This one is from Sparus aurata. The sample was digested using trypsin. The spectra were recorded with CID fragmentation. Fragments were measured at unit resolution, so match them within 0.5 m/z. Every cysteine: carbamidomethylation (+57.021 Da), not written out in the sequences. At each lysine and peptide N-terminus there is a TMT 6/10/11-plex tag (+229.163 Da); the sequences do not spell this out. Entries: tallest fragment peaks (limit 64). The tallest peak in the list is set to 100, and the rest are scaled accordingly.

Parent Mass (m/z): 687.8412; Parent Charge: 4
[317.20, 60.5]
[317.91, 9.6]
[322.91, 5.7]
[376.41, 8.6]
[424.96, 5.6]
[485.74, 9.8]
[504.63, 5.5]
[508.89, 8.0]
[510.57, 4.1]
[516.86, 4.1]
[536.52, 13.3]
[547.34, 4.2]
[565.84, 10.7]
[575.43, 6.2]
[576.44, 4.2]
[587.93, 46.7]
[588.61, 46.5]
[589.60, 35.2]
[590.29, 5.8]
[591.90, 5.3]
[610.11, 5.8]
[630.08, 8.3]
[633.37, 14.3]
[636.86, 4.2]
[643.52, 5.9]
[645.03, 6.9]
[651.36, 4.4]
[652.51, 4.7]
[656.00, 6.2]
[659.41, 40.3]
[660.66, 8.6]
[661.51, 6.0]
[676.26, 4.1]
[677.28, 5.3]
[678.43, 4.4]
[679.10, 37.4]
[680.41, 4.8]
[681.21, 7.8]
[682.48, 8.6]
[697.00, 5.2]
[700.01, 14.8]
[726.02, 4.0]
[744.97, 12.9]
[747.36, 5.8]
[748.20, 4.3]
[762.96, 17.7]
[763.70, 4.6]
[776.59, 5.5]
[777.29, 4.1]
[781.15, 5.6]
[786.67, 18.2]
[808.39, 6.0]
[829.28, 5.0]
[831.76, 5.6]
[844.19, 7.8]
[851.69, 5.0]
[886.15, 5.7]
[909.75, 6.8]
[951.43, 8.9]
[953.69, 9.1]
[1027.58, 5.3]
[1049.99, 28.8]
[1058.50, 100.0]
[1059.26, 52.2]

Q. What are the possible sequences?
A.
1. SFTPTGKPYSMDDDDPCK	almost certain

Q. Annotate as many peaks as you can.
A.
317.20 → b1
376.41 → y1
536.52 → y2
633.37 → y3
762.96 → b10 2+
786.67 → y11 2+
886.15 → b12 2+
1049.99 → b15-NH3 2+ or b15-H2O 2+
1058.50 → b15 2+

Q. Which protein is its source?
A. Ciliary microtubule inner protein 2B (cimip2b, A0A671Y8A8), residues 159 to 176.

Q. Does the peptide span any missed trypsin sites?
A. Missed cleavages: none.

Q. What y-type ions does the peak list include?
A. y1, y2, y3 and y11.